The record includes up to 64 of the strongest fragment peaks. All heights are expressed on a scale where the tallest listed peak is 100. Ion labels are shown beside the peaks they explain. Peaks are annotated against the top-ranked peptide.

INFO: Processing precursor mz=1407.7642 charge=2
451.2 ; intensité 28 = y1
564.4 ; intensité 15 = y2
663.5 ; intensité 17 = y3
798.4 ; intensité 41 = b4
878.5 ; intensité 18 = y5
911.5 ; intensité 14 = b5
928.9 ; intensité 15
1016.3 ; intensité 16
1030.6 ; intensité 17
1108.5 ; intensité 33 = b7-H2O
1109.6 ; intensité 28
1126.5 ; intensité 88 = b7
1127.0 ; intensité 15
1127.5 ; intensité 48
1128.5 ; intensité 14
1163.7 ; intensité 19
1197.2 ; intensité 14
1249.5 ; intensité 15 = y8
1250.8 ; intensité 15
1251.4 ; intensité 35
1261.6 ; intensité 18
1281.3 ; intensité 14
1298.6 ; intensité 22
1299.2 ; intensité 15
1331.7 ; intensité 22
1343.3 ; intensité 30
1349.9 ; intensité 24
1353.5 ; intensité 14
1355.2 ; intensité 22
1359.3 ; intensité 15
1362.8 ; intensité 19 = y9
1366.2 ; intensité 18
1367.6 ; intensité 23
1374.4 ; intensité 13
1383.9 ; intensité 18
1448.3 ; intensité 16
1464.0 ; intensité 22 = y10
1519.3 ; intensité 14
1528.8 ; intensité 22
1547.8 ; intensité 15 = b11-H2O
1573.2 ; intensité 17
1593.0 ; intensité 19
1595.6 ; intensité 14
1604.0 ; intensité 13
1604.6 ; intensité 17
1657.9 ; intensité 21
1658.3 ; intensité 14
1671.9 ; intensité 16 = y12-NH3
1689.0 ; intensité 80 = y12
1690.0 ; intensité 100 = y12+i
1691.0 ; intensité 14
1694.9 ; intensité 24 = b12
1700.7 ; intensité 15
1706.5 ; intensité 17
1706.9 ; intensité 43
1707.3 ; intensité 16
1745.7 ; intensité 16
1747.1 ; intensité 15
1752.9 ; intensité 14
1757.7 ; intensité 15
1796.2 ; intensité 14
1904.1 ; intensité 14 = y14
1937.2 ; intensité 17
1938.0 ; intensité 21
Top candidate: [TMTpro]-AFC[Carbamidomethyl]DLSQPQTLEELNTVLK[TMTpro]
Conf.: 99%
Error: +0.3 ppm
Explained intensity: 39%
Backbone bonds with an ion: 11 of 18
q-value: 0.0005
Neutral mass: 2813.514 Da
Order not fixed by the main ion series: A1-D4, S6-Q7, P8-Q9, E13-L14, N15-T16

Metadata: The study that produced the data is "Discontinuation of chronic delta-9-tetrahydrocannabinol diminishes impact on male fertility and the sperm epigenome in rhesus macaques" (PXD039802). The sample was obtained from Macaca mulatta. Seminal fluid proteins digested on S-Trap micro with trypsin, labelled with TMTpro 18-plex in two plexes with pooled references; 2D reversed-phase fractionation (20 fractions), 140-min LC, Orbitrap Fusion SPS-MS3. Recorded for this sample: run type: fraction series; material: seminal fluid; mixed conditions: pre-THC, moderate THC, heavy THC and post-discontinuation samples plus pooled reference. For digestion, trypsin was used. Note that the instrument was Orbitrap Fusion. Fragment m/z values are accurate only to about 0.5.